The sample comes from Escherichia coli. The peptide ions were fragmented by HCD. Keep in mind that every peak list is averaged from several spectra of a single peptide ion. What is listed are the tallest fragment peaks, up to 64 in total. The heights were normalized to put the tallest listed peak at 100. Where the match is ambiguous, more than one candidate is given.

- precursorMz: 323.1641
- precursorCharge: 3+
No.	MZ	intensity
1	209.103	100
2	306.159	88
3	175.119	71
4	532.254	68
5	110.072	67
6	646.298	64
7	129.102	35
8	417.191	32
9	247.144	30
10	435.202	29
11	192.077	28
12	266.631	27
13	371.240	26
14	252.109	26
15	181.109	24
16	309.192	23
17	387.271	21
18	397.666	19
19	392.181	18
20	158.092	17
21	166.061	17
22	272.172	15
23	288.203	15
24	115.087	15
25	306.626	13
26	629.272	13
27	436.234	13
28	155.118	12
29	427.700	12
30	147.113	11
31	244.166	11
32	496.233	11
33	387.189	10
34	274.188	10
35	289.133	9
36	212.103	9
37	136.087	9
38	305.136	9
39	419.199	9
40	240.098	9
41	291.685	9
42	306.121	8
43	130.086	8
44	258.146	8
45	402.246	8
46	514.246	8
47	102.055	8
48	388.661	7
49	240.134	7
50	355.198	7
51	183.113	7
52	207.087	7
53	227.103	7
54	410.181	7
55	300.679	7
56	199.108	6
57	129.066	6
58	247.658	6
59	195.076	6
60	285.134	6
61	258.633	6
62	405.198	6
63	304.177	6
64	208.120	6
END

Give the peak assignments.
* 175.119 = y1 +R
* 306.159 = y2 +M
* 435.202 = y3 +E
* 532.254 = y4 +P
* 266.631 = y4(2+)
* 646.298 = y5 +N
* 392.181 = y6(2+) +H
* 427.700 = y7(2+) +A
* 436.234 = b4
* 158.092 = y1-NH3
* 289.133 = y2-NH3
* 417.191 = y3-H2O
* 514.246 = y4-H2O
* 629.272 = y5-NH3
* 304.177 = b3-H2O
* 419.199 = b4-NH3
* 258.633 = b5-NH3(2+)
* 181.109 = int. AH-CO
* 199.108 = int. PE-CO
* 209.103 = int. AH
* 212.103 = int. NP
* 227.103 = int. PE
* 252.109 = int. HN
* 102.055 = imm. E
* 110.072 = imm. H

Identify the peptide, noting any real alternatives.
LAHNPEMR [almost certain]

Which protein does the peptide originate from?
Altronate oxidoreductase (uxaB, P0A6L7), residues 108 to 115.